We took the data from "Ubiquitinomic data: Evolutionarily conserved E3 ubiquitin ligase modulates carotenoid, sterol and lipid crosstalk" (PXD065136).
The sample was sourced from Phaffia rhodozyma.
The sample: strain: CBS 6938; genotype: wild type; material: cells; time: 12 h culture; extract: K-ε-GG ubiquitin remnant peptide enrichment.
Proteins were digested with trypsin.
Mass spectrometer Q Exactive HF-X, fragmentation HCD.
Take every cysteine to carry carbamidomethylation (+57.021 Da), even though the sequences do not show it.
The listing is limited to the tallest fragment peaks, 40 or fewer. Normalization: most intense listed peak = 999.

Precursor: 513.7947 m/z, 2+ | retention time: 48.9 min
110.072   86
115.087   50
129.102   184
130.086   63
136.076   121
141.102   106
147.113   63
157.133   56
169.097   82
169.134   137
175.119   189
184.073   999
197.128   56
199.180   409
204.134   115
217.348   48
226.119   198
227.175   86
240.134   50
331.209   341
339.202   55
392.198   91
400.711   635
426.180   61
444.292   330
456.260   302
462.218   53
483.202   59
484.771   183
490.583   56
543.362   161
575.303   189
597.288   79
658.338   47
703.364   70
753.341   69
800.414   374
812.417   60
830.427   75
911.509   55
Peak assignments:
mz,ion
147.113,y1
204.134,y2
462.218,y4
575.303,y5
703.364,y6
800.414,y7
400.711,y7^2
227.175,b2
129.102,y1-18
130.086,y1-17
392.198,y7-17^2
199.180,a2
339.202,int. IPQ
597.288,int. PQIEE
Putative peptide: LIPQIEEGK (99%)
Formula: C46H79N11O15
Theoretical neutral mass: 1025.5757 Da
Matched intensity: 38%
Backbone bonds with an ion: 6 of 8
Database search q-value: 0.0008
Protein match: Metallopeptidase (A0A0F7SSB4)
Protein positions: 45-53
Organism: Phaffia rhodozyma
Stretches of unproven order: none